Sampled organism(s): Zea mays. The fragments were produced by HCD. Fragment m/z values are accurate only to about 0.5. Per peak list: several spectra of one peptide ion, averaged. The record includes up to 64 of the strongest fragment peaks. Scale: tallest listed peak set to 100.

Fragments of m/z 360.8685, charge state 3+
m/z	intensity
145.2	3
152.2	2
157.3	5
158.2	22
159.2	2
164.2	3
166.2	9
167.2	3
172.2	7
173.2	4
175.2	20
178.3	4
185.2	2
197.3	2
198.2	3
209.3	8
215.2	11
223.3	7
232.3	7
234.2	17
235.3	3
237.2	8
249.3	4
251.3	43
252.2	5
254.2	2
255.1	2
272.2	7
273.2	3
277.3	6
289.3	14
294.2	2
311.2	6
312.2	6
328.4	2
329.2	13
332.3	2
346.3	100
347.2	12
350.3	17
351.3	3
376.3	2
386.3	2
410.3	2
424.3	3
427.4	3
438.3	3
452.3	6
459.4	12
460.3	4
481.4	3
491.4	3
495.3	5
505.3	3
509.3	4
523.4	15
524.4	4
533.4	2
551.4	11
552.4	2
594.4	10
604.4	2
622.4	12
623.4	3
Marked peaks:
  158.2 y1-NH3
  175.2 y1
  215.2 y2-NH3
  232.3 y2
  251.3 b2
  289.3 y3
  329.2 y4-NH3
  332.3 b3-H2O
  346.3 y4
  350.3 b3
  351.3 b3 isotope
  459.4 y5
  460.3 y5 isotope
  551.4 b6
  552.4 b6 isotope
  622.4 b7
  623.4 b7 isotope
Putative peptide: LHVSGGALGGGR [99%]
Mods: none
Matched intensity: 57%
Cleavages seen: 8 of 11